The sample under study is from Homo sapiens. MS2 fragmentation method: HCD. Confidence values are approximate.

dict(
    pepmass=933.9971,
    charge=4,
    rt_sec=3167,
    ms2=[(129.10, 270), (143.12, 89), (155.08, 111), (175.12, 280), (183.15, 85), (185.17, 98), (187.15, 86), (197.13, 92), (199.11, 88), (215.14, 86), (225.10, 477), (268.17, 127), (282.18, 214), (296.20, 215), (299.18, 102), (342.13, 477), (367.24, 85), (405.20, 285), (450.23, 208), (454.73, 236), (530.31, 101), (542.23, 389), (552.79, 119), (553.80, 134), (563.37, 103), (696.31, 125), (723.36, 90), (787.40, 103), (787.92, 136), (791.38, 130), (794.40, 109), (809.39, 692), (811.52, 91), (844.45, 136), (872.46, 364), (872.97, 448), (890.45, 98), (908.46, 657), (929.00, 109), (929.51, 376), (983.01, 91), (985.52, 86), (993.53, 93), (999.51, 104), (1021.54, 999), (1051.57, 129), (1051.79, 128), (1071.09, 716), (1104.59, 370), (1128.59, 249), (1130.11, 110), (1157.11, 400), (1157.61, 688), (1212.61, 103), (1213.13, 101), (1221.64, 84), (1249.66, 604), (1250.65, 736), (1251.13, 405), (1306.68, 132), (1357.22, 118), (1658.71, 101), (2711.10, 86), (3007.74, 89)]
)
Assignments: 872.46 = y16++; 929.00 = y17++ +L; 1071.09 = y20++ +VGQ; 1128.59 = y21++ +D; 1157.11 = y22++ +G; 1249.66 = y24++ +GQ; 225.10 = b2 +SH; 542.23 = b5 +STE; 696.31 = b7 +PG; 809.39 = b8 +L; 405.20 = b8++; 908.46 = b9 +V; 454.73 = b9++; 1021.54 = b10 +L; 1157.61 = y10-NH3; 1212.61 = y23-NH3++; 791.38 = b8-H2O; 890.45 = b9-H2O; 1104.59 = b11-H2O; 552.79 = b11-H2O++; 787.92 = b16-H2O++; 1221.64 = b25-H2O++; 929.51 = precursor-H2O++++; 155.08 = internal-PG; 187.15 = internal-LT-CO; 197.13 = internal-LT-H2O; 215.14 = internal-LT; 268.17 = internal-PGL; 282.18 = internal-PAL; 299.18 = internal-LGQ; 367.24 = internal-PGLV; 872.97 = y16++ isotope
Proposed peptides:
#1 SHSTEPGLVLTLGQGDVGQLGLGENVM[+15.9949]ERKKPALVS (probable, 90%)
Mods: oxidation on M27; Elemental formula: C160H270N46O54S; Intensity explained: 65%; Bond coverage: 12 of 35